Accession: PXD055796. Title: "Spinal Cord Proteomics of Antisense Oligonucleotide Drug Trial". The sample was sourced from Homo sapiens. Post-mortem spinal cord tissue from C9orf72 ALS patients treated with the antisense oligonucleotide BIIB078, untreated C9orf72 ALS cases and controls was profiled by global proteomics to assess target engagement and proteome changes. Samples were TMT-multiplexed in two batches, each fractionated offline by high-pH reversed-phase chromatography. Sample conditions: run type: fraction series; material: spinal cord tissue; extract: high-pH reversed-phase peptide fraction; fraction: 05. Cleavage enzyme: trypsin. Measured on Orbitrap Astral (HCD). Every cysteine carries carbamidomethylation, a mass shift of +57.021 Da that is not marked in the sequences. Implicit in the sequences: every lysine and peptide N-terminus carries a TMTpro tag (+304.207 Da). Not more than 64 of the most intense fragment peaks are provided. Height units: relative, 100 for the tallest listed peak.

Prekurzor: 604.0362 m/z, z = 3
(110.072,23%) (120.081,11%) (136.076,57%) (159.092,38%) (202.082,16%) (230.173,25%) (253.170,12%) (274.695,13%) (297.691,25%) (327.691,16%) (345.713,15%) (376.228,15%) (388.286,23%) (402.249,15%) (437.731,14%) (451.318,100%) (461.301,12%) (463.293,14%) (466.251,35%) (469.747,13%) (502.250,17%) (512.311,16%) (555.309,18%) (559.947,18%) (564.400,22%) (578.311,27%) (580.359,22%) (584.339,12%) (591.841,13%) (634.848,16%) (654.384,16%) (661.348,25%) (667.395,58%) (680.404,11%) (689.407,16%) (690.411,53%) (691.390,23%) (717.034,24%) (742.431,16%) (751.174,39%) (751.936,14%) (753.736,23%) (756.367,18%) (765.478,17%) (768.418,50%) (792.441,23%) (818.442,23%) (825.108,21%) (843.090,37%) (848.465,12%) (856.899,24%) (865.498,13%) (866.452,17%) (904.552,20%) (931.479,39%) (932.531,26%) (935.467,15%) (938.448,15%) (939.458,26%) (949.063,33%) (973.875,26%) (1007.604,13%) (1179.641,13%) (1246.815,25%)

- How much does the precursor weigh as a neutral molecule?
  Using (m/z − 1.00728) × 3, the mass is 1809.087 Da.

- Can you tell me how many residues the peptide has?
  It has 11 residues.

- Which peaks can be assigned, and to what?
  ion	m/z
y1	451.318
y2	564.400
y4	765.478
y6	1007.604
b4	690.411
b6	932.531

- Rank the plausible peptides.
  1. TVANLELSNIK | firm, 99%

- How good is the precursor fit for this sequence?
  Against the calculated m/z of 604.0358, the error is +0.6 ppm.

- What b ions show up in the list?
  b4 and b6.